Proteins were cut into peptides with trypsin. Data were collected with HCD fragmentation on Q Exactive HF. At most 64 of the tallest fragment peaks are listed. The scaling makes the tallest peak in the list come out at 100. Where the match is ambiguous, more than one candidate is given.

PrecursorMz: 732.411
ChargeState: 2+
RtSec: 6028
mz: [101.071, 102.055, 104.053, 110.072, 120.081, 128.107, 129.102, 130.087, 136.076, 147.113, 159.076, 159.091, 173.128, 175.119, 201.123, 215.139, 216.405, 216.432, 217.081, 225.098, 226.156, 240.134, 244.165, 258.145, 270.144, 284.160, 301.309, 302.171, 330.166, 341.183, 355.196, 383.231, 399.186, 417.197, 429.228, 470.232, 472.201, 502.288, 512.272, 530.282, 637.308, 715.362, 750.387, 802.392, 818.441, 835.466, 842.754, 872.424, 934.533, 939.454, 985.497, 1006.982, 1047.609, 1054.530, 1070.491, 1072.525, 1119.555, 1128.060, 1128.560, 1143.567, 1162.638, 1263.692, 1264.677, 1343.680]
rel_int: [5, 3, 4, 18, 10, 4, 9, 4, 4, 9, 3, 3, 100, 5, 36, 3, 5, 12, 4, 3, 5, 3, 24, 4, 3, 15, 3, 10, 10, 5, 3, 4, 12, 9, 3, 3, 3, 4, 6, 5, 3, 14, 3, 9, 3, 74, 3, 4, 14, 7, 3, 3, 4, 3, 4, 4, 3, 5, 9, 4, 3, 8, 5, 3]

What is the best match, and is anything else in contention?
- SITDLVPYSVTLR (prob. 99%)

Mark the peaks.
ion	m/z
y1	175.119
y7	835.466
y8	934.533
y9	1047.609
y10	1162.638
y11	1263.692
b2	201.123
b3	302.171
b4	417.197
b5	530.282
y7-NH3	818.441
b3-H2O	284.160
b4-H2O	399.186
b5-H2O	512.272
a2	173.128
a5	502.288
internal IT	215.139
internal TD	217.081
internal ITD	330.166
Imm-Y	136.076

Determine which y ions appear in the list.
y1, y7, y8, y9, y10 and y11.